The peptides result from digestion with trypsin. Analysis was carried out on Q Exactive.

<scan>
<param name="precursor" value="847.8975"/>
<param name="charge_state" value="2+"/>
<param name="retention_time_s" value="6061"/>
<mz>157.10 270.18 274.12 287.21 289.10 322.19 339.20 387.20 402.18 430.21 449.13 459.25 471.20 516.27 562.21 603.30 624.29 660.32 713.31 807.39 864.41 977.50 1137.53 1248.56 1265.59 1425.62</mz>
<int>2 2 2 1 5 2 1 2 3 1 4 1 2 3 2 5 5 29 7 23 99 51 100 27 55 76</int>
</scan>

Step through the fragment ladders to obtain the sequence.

The precursor appears at m/z 847.8975 with charge 2+; its neutral mass is 1693.780 Da.

y series, C-terminal end first, starting from the mass of water plus a proton (19.018):
y2 322.19: +303.17 = a gap that fits F + R (order open)
y3 459.25: +137.06 = H
y4 516.27: +57.02 = G
y5 603.30: +87.03 = S
y6 660.32: +57.02 = G
y7 807.39: +147.07 = F
y8 864.41: +57.02 = G
y9 977.50: +113.09 = L/I
y10 1137.53: +160.03 = C(+57.02)
y11 1265.59: +128.06 = Q
y12 1425.62: +160.03 = C(+57.02)
Going from the last y ion to the whole peptide (MH+): 269.17 = a gap that fits L/I + R (order open)

Reading from the N-terminal end, the b series starts at a proton (1.007):
b 157.10: +156.09 = a gap that fits R, or G + V (order open)
b 270.18: +113.08 = L/I
b 430.21: +160.03 = C(+57.02)

Result: <gap 156.09>LC(cam)QC(cam)LGFGSGH<gap 303.17>, incomplete where a mass is shown. Leu and Ile weigh the same, so both are written L.

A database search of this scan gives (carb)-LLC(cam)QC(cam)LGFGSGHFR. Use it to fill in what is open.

- (carb)-L: calculated 156.090, observed 156.09
- FR: calculated 303.170, observed 303.17
Calculated mass 1693.782 Da; observed 1693.780 Da.

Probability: 0.85
Annotation: b1+ 157.10, b2+ 270.18, internal LC(cam) 274.12, internal C(cam)Q 289.10, y2+ 322.19, internal LC(cam)Q 402.18, b3+ 430.21, internal C(cam)QC(cam) 449.13, y3+ 459.25, y4+ 516.27, internal LC(cam)QC(cam) 562.21, y5+ 603.30, y11-H2O++ 624.29, y6+ 660.32, y12++ 713.31, y7+ 807.39, y8+ 864.41, y9+ 977.50, y10+ 1137.53, y11-NH3+ 1248.56, y11+ 1265.59, y12+ 1425.62